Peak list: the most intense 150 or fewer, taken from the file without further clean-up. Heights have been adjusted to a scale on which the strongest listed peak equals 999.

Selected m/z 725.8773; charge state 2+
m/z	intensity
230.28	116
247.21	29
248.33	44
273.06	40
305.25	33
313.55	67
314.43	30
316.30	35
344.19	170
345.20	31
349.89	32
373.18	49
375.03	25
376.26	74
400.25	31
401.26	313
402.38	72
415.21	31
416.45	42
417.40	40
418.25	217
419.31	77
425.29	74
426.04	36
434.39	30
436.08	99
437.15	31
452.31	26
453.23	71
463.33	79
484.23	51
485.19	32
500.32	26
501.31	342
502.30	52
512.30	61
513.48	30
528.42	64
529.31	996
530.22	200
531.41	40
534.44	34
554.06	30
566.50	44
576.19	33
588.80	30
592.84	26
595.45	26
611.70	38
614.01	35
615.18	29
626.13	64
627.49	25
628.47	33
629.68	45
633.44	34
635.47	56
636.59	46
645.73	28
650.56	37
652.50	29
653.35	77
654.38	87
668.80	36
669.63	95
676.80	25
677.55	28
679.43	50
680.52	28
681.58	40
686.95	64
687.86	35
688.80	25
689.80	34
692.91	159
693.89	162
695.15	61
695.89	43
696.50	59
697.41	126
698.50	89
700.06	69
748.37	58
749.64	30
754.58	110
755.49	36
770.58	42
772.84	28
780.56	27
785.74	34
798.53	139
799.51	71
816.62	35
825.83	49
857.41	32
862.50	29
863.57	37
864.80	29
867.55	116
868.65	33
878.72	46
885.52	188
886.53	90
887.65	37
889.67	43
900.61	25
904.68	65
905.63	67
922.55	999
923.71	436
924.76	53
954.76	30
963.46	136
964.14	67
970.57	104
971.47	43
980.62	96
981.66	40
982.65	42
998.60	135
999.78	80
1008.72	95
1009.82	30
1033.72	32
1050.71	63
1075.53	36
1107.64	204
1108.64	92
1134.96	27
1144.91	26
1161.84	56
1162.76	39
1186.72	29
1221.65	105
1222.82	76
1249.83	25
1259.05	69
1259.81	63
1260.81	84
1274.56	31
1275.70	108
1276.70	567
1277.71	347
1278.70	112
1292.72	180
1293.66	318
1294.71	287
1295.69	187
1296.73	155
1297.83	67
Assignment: (tmt)-NGQPATSIYDR
P(correct): 99%
Molecular formula: C59[13C]4H100N17[15N]O21
Calculated monoisotopic mass: 1449.7415 Da
Share of listed intensity explained: 47%
Bond coverage: 8 of 10
Protein: methionine adenosyltransferase (PECAL_5P18070, A0A8J2T0S0)
Residues whose order the peaks leave open: P4-A5, Y9-D10
Peak labels: a1 at 316.30, b1 at 344.19, b2 at 401.26, b2 M+1 at 402.38, y3 at 453.23, a3 at 501.31, b3-NH3 at 512.30, b3 at 529.31, b3 M+1 at 530.22, y5 at 653.35, b5-H2O at 679.43, b5-H2O M+1 at 680.52, b5 at 697.41, b6-H2O at 780.56, b6 at 798.53, b6 M+1 at 799.51, b7-H2O at 867.55, b7-H2O M+1 at 868.65, b7 at 885.52, b7 M+1 at 886.53, y8 at 922.55, y8 M+1 at 923.71, a8 at 970.57, b8-H2O at 980.62, b8 at 998.60, b8 M+1 at 999.78, y10 at 1107.64, y10 M+1 at 1108.64, b10 at 1276.70, b10 M+1 at 1277.71

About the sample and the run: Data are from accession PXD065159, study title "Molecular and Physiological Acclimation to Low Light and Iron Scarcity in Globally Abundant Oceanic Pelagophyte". Taxonomy: Pelagomonas calceolata. Conditions of this sample: strain: CCMP1756; material: cells; medium: Aquil synthetic seawater; mixed conditions: iron replete, deplete and resupply at high and low light, day and night, plus pooled reference; fraction: 3. Digested with trypsin. Instrument: LTQ Orbitrap Velos, CID. Fragment m/z values are accurate only to about 0.5.